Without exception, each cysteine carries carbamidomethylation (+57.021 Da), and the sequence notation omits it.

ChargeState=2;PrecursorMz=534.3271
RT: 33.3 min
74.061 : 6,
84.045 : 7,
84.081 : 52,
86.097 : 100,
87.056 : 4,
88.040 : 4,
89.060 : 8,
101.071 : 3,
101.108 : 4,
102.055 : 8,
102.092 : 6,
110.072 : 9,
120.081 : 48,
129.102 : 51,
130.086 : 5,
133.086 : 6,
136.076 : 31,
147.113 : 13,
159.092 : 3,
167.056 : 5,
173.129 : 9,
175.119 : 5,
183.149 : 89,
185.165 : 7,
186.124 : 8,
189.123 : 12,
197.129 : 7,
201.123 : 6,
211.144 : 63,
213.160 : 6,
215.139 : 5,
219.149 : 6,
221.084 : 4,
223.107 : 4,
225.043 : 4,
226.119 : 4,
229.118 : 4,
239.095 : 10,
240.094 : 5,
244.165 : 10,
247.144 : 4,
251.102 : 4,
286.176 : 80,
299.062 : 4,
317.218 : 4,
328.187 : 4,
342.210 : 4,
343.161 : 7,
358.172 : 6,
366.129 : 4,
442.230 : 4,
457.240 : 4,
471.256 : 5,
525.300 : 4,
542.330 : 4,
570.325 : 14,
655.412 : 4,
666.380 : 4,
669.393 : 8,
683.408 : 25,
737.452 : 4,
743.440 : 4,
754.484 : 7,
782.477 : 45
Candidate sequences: {"KNDIVLVPIG": "very high"}
Molecular formula: C49H86N12O14 | Calculated monoisotopic mass: 1066.6386 Da | Precursor error: +0.9 ppm | Matched intensity: 44% | Cleavages seen: 6 of 9 | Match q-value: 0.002 | Protein match: Putative creatinine amidohydrolase (Cst_c10320, L7VIX2) | Position in protein: 74-83 | Cleavage: one end was not made by the enzyme | Order not shown by the fragments: K1-D3, I9-G10
Fragment matches:
74.061 : 6 (?),
84.045 : 7 (?),
84.081 : 52 (K-NH3 immonium),
86.097 : 100 (L/I immonium),
87.056 : 4 (N immonium),
88.040 : 4 (D immonium),
89.060 : 8 (?),
101.071 : 3 (?),
101.108 : 4 (a1),
102.055 : 8 (?),
102.092 : 6 (?),
110.072 : 9 (?),
120.081 : 48 (?),
129.102 : 51 (?),
130.086 : 5 (?),
133.086 : 6 (?),
136.076 : 31 (?),
147.113 : 13 (?),
159.092 : 3 (?),
167.056 : 5 (?),
173.129 : 9 (?),
175.119 : 5 (?),
183.149 : 89 (?),
185.165 : 7 (?),
186.124 : 8 (?),
189.123 : 12 (y2),
197.129 : 7 (?),
201.123 : 6 (?),
211.144 : 63 (?),
213.160 : 6 (?),
215.139 : 5 (?),
219.149 : 6 (?),
221.084 : 4 (?),
223.107 : 4 (?),
225.043 : 4 (?),
226.119 : 4 (b2-NH3),
229.118 : 4 (?),
239.095 : 10 (?),
240.094 : 5 (?),
244.165 : 10 (?),
247.144 : 4 (?),
251.102 : 4 (?),
286.176 : 80 (y3),
299.062 : 4 (?),
317.218 : 4 (?),
328.187 : 4 (internal-DIV),
342.210 : 4 (b6²⁺),
343.161 : 7 (internal-NDI),
358.172 : 6 (b3),
366.129 : 4 (?),
442.230 : 4 (internal-NDIV),
457.240 : 4 (?),
471.256 : 5 (b4),
525.300 : 4 (?),
542.330 : 4 (a5),
570.325 : 14 (b5),
655.412 : 4 (a6),
666.380 : 4 (b6-NH3),
669.393 : 8 (?),
683.408 : 25 (b6),
737.452 : 4 (?),
743.440 : 4 (?),
754.484 : 7 (a7),
782.477 : 45 (b7)

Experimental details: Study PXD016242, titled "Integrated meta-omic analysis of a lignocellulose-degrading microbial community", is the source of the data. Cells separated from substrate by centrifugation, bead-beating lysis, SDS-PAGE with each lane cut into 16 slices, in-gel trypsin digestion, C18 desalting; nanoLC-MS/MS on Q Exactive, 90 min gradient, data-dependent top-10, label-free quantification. Recorded for this sample: organism: SEM1b microbial consortium (Ruminiclostridium thermocellum, Coprothermobacter proteolyticus, Methanothermobacter thermautotrophicus and others); material: cells from culture; medium: spruce cellulose medium; time: 13 h. Cleavage enzyme: trypsin. The peptide ions were fragmented by HCD; the mass spectrometer was Q Exactive.